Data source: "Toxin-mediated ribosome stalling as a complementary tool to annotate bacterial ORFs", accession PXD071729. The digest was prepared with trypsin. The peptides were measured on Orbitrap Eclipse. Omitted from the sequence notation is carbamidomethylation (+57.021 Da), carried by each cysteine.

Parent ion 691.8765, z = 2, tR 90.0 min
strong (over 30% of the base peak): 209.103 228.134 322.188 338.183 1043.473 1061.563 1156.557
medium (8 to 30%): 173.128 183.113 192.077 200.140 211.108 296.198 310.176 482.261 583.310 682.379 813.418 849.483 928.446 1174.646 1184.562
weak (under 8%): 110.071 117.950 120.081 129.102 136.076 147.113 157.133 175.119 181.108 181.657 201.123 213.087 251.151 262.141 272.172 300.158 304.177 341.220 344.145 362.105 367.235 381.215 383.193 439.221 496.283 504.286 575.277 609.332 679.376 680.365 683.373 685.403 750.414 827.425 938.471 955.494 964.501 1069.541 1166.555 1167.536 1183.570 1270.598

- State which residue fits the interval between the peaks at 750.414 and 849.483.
  A gap of 99.069 fits valine (V), residue mass 99.068.

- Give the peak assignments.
  y1 = 175.12, y2 = 338.18, y5 = 679.38, y6 = 750.41, y7 = 849.48, y8 = 964.50, y9 = 1061.56, y10 = 1174.65, b2 = 209.10, b3 = 322.19, b3-H2O = 304.18, a2 = 181.11, int(PD) = 213.09, int(HL) = 251.15, int(PDVA) = 383.19, H immonium = 110.07, Y immonium = 136.08

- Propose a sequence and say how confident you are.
  AHLPDVALLDYR (almost certain)
Probable second peptide in the scan: LNLDDMVTTAYK, charge 2, m/z 692.34; its peaks: y1 = 147.11, b2 = 228.13, y2 = 310.18, b3 = 341.22, y3 = 381.22, y4 = 482.26, y5 = 583.31, y6 = 682.38, y7 = 813.42, y8 = 928.45, y9 = 1043.47, y10 = 1156.56, y11 = 1270.60